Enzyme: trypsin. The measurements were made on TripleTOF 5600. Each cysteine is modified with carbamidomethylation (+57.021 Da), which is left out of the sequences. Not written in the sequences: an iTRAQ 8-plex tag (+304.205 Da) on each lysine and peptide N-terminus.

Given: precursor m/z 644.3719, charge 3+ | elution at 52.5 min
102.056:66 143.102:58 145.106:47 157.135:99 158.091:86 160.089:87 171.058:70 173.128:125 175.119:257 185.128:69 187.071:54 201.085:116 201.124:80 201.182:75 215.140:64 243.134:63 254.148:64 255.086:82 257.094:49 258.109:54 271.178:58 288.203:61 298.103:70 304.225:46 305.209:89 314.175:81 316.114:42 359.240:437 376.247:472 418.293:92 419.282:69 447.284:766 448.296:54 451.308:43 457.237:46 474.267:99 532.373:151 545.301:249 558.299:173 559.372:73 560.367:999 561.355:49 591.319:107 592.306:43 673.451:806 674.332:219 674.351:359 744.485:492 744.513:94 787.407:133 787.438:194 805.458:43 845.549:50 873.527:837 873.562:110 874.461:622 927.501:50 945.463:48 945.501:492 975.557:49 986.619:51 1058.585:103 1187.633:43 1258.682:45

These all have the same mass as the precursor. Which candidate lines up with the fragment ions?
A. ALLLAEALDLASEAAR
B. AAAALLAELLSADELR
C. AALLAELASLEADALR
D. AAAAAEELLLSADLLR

AALLAELASLEADALR (C). Counting the matched b and y ions gives 4 for A, 4 for B, 19 for C and 4 for D.

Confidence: 99%
Peak identities:
Imm-E 102.056
int AL-CO 157.135
y1-NH3 158.091
int SL-CO 173.128
y1 175.119
int AL 185.128
int AD 187.071
int AE 201.085
int SL 201.124
int EL-CO 215.140
int EL 243.134
int ADA 258.109
y2-NH3 271.178
y2 288.203
int EAD-H2O 298.103
int EAD 316.114
y3 359.240
b1 376.247
b2 447.284
y4-NH3 457.237
y4 474.267
a3 532.373
y5 545.301
b3 560.367
b4 673.451
y6 674.351
b5 744.485
y7 787.438
b6 873.527
y8 874.461
y9-H2O 927.501
y9 945.501
b7 986.619
y10 1058.585
y11 1187.633
y12 1258.682